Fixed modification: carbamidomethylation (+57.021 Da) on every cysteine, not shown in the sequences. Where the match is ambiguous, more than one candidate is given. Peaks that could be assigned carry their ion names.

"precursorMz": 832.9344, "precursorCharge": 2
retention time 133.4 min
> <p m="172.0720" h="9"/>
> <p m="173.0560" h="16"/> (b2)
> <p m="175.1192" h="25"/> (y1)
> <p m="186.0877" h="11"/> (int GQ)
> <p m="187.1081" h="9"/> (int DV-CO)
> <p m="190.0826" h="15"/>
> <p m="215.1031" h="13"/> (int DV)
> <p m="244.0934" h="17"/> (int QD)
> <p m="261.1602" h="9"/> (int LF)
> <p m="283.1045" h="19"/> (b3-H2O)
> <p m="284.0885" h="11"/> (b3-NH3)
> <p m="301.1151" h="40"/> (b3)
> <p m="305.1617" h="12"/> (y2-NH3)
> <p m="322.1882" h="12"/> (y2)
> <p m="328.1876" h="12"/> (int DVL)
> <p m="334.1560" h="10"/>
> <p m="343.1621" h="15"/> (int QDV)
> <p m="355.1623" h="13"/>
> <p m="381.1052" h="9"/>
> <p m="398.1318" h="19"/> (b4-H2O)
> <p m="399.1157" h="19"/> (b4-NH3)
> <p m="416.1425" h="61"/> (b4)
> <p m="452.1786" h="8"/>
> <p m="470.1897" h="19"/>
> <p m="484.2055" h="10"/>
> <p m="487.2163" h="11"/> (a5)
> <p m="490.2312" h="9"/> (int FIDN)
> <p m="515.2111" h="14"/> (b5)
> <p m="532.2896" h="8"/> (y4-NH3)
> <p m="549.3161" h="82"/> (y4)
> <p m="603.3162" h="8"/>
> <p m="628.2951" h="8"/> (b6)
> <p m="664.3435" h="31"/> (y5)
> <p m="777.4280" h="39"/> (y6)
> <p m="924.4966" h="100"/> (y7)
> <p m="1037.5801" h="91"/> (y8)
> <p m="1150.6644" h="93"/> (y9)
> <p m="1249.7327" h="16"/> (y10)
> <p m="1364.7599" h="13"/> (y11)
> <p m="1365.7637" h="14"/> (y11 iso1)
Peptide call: DGQDVLLFIDNIFR (confident)
PTMs: none
Elemental formula: C76H117N19O23
Theoretical neutral mass: 1663.8570 Da
Matched intensity: 89%
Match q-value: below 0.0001
Stretches of unproven order: D1-G2, N11-I12

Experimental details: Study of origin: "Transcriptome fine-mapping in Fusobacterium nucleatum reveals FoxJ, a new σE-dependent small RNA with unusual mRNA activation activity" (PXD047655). Sample source (organism): Fusobacterium nucleatum subsp. nucleatum ATCC 23726. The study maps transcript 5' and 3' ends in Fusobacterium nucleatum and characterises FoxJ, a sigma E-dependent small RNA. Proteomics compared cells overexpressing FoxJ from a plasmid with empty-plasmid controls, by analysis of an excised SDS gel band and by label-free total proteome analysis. Recorded for this sample: strain: ATCC 23726; material: cells; genome: NZ_CP028109.1. For digestion, trypsin was used. The mass spectrometer used was Orbitrap Fusion, with HCD as the fragmentation method.